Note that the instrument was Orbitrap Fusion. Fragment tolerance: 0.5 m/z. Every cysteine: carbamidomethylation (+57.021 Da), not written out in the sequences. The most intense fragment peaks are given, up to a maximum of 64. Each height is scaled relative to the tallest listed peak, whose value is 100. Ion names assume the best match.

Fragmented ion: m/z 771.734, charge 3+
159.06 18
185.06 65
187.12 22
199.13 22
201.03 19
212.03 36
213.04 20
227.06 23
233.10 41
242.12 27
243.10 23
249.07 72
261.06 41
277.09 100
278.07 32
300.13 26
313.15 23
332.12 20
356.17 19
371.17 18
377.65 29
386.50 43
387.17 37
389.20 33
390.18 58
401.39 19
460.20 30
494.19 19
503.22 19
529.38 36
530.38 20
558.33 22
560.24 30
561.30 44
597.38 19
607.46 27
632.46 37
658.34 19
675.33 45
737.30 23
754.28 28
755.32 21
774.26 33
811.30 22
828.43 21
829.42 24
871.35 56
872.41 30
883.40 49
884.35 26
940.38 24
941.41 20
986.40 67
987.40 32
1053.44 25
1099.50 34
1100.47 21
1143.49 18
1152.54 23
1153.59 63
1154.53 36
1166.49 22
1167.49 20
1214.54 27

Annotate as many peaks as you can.
185.06 y1 +R(+10) | 242.12 y2 +G | 389.20 y3 +F | 460.20 y4 +A | 561.30 y5 +T | 675.33 y6 +N | 871.35 y8 +VP | 986.40 y9 +D | 1099.50 y10 +L | 277.09 b2 +FE | 390.18 b3 +L | 503.22 b4 +L | 883.40 b7 +EK(+8)D | 1143.49 b9 +PY | 1214.54 b10 +A | 371.17 y3-H2O | 754.28 y7-H2O | 1152.54 y11-H2O | 249.07 a2 | 658.34 y12-H2O²⁺ or y6-NH3 | 872.41 y8 M+1 | 884.35 b7 M+1 | 987.40 y9 M+1 | 1100.47 y10 M+1

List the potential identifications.
FELLEK(+8)DPYALDVPNTAFGR(+10)
Estimated probability: 99%

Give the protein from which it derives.
Melanoma inhibitory activity protein 2 (MIA2, Q96PC5), residues 1103 to 1122.

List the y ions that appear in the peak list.
y1, y2, y3, y4, y5, y6, y8, y9 and y10.